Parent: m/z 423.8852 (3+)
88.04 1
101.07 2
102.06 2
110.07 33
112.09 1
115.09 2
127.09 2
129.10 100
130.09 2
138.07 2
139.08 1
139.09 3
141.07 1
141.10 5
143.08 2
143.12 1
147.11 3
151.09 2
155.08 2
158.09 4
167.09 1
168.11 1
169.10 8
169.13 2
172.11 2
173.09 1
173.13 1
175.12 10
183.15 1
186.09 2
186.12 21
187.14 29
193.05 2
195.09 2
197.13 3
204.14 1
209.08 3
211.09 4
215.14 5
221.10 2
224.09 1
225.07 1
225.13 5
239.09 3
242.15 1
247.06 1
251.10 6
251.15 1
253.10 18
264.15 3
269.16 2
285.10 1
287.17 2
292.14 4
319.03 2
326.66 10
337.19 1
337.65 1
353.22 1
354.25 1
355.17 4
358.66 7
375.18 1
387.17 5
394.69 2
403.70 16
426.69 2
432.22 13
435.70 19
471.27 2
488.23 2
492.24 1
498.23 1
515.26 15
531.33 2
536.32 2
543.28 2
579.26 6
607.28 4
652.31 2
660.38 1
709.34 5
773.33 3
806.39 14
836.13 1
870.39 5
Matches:
1. GKTLPGHM(ox)GAER	firm, 99%
PTMs: oxidation on M8
Monoisotopic mass: 1268.6296 Da
Precursor mass error: +3.3 ppm
Protein match: Large ribosomal subunit protein uL3 (rplC, A0A0K2G9U3)
Organism: Nitrospira moscoviensis
Residues whose order the peaks leave open: G1-K2, G9-E11
Matched peaks:
102.06,imm(E)
110.07,imm(H)
112.09,imm(R-NH3)
158.09,y1-NH3
168.11,b2-H2O
169.10,b2-NH3
175.12,y1
186.12,b2
269.16,b3-H2O
287.17,b3
292.14,internal PGH
326.66,y6-CH4SO++
337.19,b7-H2O++
355.17,y7-CH4SO++
358.66,y6++
387.17,y7++
403.70,y8-CH4SO++
426.69,y8-H2O++
432.22,y4
435.70,y8++
492.24,y9++
515.26,y5-CH4SO
536.32,b6-H2O
579.26,y5
709.34,y7-CH4SO
773.33,y7
806.39,y8-CH4SO
870.39,y8

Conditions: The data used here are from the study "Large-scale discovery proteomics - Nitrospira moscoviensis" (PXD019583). The sample analysed here came from Nitrospira moscoviensis. The sample: strain: M-1; genome: NZ_CP011801.1; material: cells; medium: NOB mineral salts medium with nitrite; setting: membrane bioreactor, steady state; extract: membrane protein fraction (DDM solubilised). Peptides were generated by digestion with trypsin. Mass spectrometer used: Q Exactive.